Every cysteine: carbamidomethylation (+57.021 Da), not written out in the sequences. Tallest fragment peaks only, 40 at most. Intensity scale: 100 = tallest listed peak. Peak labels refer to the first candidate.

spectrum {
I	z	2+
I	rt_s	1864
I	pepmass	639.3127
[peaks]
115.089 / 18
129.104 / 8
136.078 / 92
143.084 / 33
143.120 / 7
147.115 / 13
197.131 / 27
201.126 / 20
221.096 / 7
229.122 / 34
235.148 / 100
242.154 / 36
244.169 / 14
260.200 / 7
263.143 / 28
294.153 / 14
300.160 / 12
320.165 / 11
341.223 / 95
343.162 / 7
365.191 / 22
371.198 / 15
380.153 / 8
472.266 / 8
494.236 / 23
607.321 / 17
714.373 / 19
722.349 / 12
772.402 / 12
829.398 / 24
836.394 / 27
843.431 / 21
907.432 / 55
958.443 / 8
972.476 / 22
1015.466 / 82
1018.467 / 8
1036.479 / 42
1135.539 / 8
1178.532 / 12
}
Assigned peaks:
115.089 a2
129.104 y1-18
143.084 b2
147.115 y1
242.154 b3
294.153 y2
300.160 internal AVE
365.191 y3
371.198 b4
494.236 y4
607.321 y5
722.349 y6
836.394 y7
843.431 y8-64
907.432 y8
972.476 y9-64
1018.467 y9-18
1036.479 y9
1135.539 y10
What it could be:
- AAVEANDIEAM(ox)K (toss-up, 50%)
- AAVEANDLEAM(ox)K (toss-up, 50%)
Looks chimeric with: VYGEDGGQMPPK, 2+, precursor 639.30. Ions: y2 244.169, b2 263.143, b3 320.165, y3 341.223, y4 472.266, y7 714.373, y8 829.398, y9 958.443, y10 1015.466, y11 1178.532

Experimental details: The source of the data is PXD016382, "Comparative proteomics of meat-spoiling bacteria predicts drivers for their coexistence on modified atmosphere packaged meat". The sample: material: bacterial cells; medium: meat simulation medium; time: exponential growth phase. Protease used: trypsin. The spectra come from Q Exactive HF-X, and fragmentation was by HCD.